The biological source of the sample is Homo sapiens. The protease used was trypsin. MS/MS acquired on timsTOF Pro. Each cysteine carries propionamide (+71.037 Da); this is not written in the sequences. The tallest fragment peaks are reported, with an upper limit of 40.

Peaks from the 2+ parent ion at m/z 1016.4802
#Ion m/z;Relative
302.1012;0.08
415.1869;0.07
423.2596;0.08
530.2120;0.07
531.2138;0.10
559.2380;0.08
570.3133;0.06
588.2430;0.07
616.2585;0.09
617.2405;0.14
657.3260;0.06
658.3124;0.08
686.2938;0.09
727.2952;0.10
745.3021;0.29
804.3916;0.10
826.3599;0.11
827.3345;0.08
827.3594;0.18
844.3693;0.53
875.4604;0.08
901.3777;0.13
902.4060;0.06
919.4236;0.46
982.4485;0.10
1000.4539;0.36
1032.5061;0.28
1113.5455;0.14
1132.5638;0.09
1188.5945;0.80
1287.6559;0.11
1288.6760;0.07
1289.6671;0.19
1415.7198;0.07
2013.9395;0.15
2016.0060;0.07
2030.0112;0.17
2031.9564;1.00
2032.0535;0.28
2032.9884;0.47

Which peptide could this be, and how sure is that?
  GEDLDSQVGVIDFSM[+15.9949]YLK	99%

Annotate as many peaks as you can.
{"423.2596": "y3", "657.3260": "y5", "804.3916": "y6", "919.4236": "y7", "1032.5061": "y8", "1188.5945": "y10", "1287.6559": "y11", "1415.7198": "y12", "302.1012": "b3", "415.1869": "b4", "530.2120": "b5", "617.2405": "b6", "745.3021": "b7", "844.3693": "b8", "901.3777": "b9", "1000.4539": "b10", "1113.5455": "b11", "902.4060": "y7-17", "727.2952": "b7-18", "826.3599": "b8-18", "827.3345": "b8-17", "982.4485": "b10-18", "2031.9564": "precursor"}